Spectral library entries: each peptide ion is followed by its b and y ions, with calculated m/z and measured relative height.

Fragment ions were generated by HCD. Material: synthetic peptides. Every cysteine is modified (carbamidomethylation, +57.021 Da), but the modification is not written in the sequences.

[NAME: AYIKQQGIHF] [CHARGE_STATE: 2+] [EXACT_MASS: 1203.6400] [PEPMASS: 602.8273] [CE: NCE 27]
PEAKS
970.547/47.0 [y8]
902.509/49.9 [b8]
857.463/100.0 [y7]
789.425/12.5 [b7]
732.404/10.6 [b6]
729.368/48.6 [y6]
604.345/15.4 [b5]
601.309/17.4 [y5]
567.309/27.8 [y9^2]
520.288/78.3 [b9^2]
485.777/76.8 [y8^2]
476.287/3.5 [b4]
473.251/20.2 [y4]
429.235/45.6 [y7^2]
416.229/4.1 [y3]
348.192/18.5 [b3]
303.145/88.3 [y2]
235.108/86.2 [b2]
166.086/40.3 [y1]

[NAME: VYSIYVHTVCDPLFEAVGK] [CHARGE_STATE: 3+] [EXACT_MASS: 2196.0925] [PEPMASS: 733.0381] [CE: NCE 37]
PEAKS
1472.720/7.4 [y13]
1335.661/18.4 [y12]
1234.614/15.7 [y11]
1135.545/18.5 [y10]
975.515/8.5 [y9]
860.488/56.7 [y8]
763.435/5.8 [y7]
736.864/12.0 [y13^2]
650.351/25.4 [y6]
503.282/28.3 [y5]
488.261/5.8 [y9^2]
463.255/8.7 [b4]
430.747/6.7 [y8^2]
374.240/51.8 [y4]
350.171/14.2 [b3]
303.203/47.9 [y3]
263.139/57.2 [b2]
204.134/100.0 [y2]
147.113/40.7 [y1]

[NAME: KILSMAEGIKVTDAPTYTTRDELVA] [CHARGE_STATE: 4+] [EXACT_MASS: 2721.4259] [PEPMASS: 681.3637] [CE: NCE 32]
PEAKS
1267.662/4.9 [b23^2]
1211.120/17.7 [b22^2]
1071.623/4.8 [b10]
1067.537/10.6 [y9]
943.528/28.7 [b9]
904.473/12.6 [y8]
845.444/60.5 [b23^3]
830.444/20.4 [b8]
828.455/10.3 [b16^2]
807.749/100.0 [b22^3]
803.426/10.7 [y7]
773.423/12.0 [b7]
764.735/9.7 [b21^3]
729.405/34.9 [b14^2]
726.393/2.8 [b20^3]
717.371/3.3 [y20^3]
702.378/9.8 [y6]
693.887/25.0 [b13^2]
644.380/9.5 [b6]
636.373/11.7 [b12^2]
633.322/3.6 [y11^2]
585.849/17.9 [b11^2]
573.343/7.7 [b5]
536.315/3.9 [b10^2]
442.302/3.1 [b4]
355.270/13.9 [b3]
302.207/1.7 [y3]
242.186/15.0 [b2]
189.123/40.7 [y2]